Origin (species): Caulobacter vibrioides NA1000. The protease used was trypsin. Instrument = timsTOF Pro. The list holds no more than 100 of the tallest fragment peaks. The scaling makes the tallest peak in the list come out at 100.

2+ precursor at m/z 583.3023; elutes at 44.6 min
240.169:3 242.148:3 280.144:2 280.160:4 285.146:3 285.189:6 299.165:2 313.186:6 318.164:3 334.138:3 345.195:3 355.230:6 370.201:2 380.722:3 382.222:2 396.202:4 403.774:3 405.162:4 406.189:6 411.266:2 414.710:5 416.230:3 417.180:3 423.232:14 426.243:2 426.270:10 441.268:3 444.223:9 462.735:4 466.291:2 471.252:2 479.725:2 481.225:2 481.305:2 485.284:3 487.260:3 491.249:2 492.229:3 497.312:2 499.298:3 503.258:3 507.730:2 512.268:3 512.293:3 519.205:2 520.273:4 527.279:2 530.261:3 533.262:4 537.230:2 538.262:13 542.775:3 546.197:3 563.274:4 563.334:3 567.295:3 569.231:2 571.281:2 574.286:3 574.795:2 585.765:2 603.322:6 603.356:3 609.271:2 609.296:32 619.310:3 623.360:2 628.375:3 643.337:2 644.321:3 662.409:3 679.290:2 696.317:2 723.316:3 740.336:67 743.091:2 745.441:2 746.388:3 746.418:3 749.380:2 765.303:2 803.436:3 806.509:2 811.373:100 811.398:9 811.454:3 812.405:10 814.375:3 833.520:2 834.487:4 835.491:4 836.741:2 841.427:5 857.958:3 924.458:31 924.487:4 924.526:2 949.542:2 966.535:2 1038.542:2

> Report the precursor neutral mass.
By the relation M = (m/z − 1.00728) × 2, M is 1164.590 Da.

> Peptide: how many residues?
Its length is 11 residues.

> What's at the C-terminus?
That is arginine (R).

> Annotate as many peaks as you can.
242.15 b3; 355.23 b4; 406.19 y7²⁺; 423.23 y3; 426.27 b5; 462.74 y8²⁺; 538.26 y4; 574.80 precursor-NH3²⁺; 609.30 y5; 723.32 y6-NH3; 740.34 y6; 811.37 y7; 924.46 y8

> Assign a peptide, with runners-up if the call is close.
GALLAMADTFR - 99%

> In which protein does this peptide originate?
DNA polymerase III, delta' subunit (CCNA_01899, A0A0H3C919), residues 247 to 257.

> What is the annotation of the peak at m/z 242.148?
It is b3 at m/z 242.148: the first 3 residues (GAL), charge 1+.

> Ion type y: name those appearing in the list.
y3, y4, y5, y6, y7 and y8.